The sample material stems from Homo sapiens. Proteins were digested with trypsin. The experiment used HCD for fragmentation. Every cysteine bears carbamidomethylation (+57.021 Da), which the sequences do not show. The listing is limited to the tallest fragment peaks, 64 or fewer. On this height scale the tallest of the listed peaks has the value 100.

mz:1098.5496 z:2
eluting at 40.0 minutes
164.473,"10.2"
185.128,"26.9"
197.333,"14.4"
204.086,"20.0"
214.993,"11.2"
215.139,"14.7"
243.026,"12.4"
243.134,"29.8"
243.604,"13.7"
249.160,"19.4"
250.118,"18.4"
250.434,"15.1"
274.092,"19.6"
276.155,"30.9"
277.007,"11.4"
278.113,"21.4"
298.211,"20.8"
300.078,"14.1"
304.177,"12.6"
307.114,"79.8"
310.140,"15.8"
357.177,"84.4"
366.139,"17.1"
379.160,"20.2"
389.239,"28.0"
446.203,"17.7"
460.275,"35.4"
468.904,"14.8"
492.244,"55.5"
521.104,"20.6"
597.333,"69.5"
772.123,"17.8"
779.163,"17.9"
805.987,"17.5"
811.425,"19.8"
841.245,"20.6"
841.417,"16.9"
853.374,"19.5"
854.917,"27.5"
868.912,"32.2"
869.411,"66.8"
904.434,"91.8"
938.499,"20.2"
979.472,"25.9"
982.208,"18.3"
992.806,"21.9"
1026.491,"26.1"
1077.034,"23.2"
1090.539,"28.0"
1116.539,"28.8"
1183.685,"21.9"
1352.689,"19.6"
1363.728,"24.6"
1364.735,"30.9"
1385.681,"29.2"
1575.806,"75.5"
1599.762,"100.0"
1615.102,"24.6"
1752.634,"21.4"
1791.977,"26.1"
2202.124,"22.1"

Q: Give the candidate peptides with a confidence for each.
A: IENYTPDLPRADVDHAIEK
Conf.: 99%
Runners-up: none found

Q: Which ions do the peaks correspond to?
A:
1599.76	b14
904.43	b16^2+
357.18	b3
1575.81	y14
597.33	y5
869.41	b15^2+ M+1
460.28	y4
868.91	b15^2+
276.16	y2
1364.74	y12 M+1
243.13	b2
389.24	y3
185.13	internal-AI
1363.73	y12
278.11	internal-NY
379.16	internal-NYT
811.43	y7
250.12	internal-NY-CO
215.14	a2

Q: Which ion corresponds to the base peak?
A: mz=1599.762; ion=b14; description=the first 14 residues (IENYTPDLPRADVD), charge 1+

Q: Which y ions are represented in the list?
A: y2, y3, y4, y5, y7, y12 and y14.